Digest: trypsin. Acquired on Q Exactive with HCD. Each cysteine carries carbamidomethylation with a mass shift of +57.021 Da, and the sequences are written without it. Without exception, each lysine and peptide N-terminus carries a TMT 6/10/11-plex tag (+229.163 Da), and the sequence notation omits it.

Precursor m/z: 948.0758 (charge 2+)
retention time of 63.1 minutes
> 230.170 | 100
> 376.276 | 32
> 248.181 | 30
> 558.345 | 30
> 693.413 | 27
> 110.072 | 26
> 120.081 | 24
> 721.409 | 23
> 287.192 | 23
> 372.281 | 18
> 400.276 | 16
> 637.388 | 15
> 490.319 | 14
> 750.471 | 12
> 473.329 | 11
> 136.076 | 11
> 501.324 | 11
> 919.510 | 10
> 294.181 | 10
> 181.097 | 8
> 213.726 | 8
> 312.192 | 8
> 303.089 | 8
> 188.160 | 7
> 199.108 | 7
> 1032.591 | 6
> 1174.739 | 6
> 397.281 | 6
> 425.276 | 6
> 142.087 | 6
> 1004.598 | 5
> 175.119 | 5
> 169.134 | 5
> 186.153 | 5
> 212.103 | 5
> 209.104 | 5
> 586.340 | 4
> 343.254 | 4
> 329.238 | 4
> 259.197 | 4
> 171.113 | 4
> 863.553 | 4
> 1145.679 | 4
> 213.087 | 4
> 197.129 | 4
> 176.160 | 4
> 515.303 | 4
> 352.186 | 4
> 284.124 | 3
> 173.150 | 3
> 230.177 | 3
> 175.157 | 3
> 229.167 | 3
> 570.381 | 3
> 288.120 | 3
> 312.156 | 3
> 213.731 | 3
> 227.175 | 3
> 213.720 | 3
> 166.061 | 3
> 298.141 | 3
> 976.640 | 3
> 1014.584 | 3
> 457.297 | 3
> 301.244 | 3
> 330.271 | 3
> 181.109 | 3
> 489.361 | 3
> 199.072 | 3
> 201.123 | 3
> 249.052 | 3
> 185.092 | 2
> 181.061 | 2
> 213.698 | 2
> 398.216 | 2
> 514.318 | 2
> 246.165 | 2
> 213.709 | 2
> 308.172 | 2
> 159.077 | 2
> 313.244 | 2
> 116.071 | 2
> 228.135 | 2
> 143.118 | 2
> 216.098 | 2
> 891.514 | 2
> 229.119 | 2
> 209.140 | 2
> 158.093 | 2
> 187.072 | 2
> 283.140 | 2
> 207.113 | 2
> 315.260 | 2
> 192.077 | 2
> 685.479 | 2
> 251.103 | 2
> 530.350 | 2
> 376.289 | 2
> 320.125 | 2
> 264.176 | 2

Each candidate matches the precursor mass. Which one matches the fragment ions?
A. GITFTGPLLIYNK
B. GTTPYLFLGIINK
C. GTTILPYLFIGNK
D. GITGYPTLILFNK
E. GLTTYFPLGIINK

D, GITGYPTLILFNK. Totals of matched b and y ions: 5 for A, 4 for B, 3 for C, 15 for D and 5 for E.

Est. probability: 0.99
Assigned peaks:
120.081: imm(F)
136.076: imm(Y)
230.170: tag ion
259.197: a1
287.192: b1
294.181: int. PTL-H2O
312.192: int. PTL
372.281: a2
376.276: y1
400.276: b2
425.276: int. PTLI
473.329: a3
490.319: y2
501.324: b3
530.350: a4
558.345: b4
637.388: y3
693.413: a5
721.409: b5
750.471: y4
863.553: y5
891.514: a7
919.510: b7
976.640: y6
1004.598: a8
1014.584: b8-H2O
1032.591: b8
1145.679: b9
1174.739: y8